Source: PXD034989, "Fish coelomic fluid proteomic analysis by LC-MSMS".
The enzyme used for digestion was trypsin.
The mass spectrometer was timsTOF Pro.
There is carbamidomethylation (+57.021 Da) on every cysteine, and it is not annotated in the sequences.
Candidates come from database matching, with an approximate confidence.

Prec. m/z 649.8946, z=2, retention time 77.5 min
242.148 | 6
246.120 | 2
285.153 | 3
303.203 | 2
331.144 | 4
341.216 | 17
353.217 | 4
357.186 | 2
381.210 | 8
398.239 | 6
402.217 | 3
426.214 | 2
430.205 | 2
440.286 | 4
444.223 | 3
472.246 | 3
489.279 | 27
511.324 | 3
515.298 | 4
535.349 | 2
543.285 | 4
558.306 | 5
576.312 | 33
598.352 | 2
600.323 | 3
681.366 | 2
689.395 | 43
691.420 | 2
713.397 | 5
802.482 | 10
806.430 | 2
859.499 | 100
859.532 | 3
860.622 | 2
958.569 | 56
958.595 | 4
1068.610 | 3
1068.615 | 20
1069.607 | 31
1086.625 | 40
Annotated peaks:
ion	m/z
y8	859.50
y9	958.57
y6	689.40
y10	1086.63
y5	576.31
y10-NH3	1069.61
y4	489.28
y10-H2O	1068.62
b3	341.22
y7	802.48
IQVG internal	398.24
IQ internal	242.15
y5-H2O	558.31
b4	440.29
ISWG internal	444.22
QVG internal	285.15
y3	303.20
SWGV internal	430.21
Peptide call: VIQVGIISWGVK (confident)
Modified residues: none; Error: -0.9 ppm; Intensity explained: 85%; Cleavages seen: 8 of 11; Order not shown by the fragments: V1-I2, G10-K12